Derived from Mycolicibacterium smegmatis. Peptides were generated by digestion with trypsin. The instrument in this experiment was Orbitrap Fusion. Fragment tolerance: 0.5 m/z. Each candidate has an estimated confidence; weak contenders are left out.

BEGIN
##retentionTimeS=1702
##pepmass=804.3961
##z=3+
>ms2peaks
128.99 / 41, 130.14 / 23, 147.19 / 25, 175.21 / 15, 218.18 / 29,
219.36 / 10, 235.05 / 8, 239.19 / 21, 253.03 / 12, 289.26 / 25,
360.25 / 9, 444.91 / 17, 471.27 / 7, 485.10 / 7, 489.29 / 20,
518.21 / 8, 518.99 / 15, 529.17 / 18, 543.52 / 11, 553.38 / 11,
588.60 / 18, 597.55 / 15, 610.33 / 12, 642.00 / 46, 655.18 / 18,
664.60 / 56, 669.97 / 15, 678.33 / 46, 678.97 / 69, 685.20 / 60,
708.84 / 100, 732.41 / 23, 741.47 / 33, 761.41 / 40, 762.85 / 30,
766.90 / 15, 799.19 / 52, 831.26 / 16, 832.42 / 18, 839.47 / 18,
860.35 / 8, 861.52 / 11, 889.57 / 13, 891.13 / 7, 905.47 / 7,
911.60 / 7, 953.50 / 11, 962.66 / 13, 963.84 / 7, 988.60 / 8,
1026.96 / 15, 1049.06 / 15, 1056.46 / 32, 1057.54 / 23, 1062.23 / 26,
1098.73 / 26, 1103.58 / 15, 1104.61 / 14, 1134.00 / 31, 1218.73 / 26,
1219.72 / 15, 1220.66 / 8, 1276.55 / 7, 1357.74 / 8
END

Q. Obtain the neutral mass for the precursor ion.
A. M = (m/z − 1.00728) × 3 = 2410.166 Da.

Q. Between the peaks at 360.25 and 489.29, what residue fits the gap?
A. A difference of 129.04 is observed; it matches glutamate (E), residue mass 129.04.

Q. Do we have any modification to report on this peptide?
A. None to report.

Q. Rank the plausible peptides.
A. VREFSAAVKDDHPAHFDEAAAK [0.99]

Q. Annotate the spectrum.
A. 128.99 b2^2 or y1-H2O, 147.19 y1, 218.18 y2, 239.19 b2-NH3, 289.26 y3, 360.25 y4, 444.91 y8^2, 471.27 y5-H2O, 485.10 b13^3, 489.29 y5, 518.21 y14^3, 597.55 y11^2, 642.00 b17^3, 655.18 y12^2, 678.33 b12^2, 732.41 b20^3, 761.41 b7, 762.85 b14^2, 831.26 b15^2, 832.42 a8, 860.35 b8, 861.52 y16^2, 988.60 b9, 1026.96 b18^2, 1056.46 y10, 1057.54 y10 iso1, 1062.23 b19^2, 1103.58 b10, 1218.73 b11, 1219.72 b11 iso1